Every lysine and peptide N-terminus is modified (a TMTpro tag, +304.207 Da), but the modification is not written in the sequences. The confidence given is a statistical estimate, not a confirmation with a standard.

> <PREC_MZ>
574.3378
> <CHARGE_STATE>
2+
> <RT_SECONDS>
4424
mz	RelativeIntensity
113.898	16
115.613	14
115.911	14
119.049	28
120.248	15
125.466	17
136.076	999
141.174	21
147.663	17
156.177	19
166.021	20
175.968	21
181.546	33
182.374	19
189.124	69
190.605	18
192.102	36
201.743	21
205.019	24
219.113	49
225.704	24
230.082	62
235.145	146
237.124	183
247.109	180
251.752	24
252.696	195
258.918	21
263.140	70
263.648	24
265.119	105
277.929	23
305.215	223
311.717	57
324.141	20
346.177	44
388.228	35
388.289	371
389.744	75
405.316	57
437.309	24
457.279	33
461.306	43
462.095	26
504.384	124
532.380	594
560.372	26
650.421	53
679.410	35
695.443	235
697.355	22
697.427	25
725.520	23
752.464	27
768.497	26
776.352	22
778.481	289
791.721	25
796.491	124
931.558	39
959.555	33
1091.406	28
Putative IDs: no peptide assigned
Neutral mass: 1146.661 Da

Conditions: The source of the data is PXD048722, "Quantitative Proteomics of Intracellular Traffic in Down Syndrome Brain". The sample is from Mus musculus. Recorded for this sample: strain: Ts65Dn x B6C3F1 offspring; material: cerebral cortex synaptic fraction; extract: Triton-insoluble synaptic fraction. Protein cleavage by trypsin. Instrument = Orbitrap Fusion.